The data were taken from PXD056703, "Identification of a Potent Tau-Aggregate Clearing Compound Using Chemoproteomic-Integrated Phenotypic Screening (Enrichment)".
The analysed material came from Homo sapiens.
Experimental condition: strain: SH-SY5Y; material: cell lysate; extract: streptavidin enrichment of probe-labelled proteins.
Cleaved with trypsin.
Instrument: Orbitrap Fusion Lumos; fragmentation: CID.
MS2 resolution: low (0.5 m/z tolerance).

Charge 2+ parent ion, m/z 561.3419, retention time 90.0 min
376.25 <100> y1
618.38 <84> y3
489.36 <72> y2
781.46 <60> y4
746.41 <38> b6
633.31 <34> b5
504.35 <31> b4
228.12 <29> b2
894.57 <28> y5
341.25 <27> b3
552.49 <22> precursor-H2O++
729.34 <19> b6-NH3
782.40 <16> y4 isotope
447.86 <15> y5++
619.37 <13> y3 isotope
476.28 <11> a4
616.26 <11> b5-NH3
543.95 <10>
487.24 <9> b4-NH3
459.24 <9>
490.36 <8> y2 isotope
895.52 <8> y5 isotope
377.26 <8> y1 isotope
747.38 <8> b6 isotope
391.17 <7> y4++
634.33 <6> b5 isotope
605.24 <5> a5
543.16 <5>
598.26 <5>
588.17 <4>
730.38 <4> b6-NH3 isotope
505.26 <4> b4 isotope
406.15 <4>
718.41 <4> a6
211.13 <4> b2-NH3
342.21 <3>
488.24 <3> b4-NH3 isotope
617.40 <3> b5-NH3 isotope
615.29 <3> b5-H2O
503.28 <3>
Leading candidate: LNLYELK(tmt) (confidence 99%)
PTMs: a TMT 6/10/11-plex tag on K7
Explained intensity: 94%
Residues the ladder does not order: L1-N2